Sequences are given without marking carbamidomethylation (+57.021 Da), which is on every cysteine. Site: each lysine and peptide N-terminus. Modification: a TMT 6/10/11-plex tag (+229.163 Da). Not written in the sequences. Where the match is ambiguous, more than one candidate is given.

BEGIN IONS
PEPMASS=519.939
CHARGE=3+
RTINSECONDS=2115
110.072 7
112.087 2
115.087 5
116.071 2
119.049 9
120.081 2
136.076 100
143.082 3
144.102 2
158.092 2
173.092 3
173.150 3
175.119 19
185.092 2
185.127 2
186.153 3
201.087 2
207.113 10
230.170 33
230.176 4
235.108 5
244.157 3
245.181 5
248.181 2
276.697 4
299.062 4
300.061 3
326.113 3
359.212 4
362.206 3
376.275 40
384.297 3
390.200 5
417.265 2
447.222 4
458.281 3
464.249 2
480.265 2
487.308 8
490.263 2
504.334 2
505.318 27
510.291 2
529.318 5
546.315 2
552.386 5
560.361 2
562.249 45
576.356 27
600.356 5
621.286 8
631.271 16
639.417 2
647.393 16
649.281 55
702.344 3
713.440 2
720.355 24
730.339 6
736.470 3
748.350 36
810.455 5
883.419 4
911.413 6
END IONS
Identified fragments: 376.275 y1 +K, 505.318 y2 +E, 576.356 y3 +A, 647.393 y4 +A, 810.455 y5 +Y, 390.200 b1 +C, 447.222 b2 +G, 562.249 b3 +D, 649.281 b4 +S, 748.350 b5 +V, 911.413 b6 +Y, 487.308 y2-H2O, 244.157 y2-H2O 2+, 490.263 y7-NH3 2+, 631.271 b4-H2O, 730.339 b5-H2O, 362.206 a1, 621.286 a4, 720.355 a5, 883.419 a6, 115.087 int. AA-CO, 143.082 int. AA, 173.092 int. AE-CO, 201.087 int. AE, 207.113 int. YA-CO, 235.108 int. YA, 136.076 imm. Y, 230.170 intact tag
Matches:
* CGDSVYAAEK	99%
Modified residues: only the fixed ones | Formula: C61[13C]8H110N14[15N]2O22S | Calculated mass: 1556.7910 Da | Bond coverage: 9 of 9 | Protein's organism: Homo sapiens | Measured neutral mass: 1556.795 Da | Residues whose order the peaks leave open: none

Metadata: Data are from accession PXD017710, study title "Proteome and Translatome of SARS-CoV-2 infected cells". In terms of species, the sample is from Homo sapiens. The sample: run type: fraction series; material: cells; fraction: 2. The proteins underwent trypsin digestion. MS2 spectra: HCD, acquired on Q Exactive HF.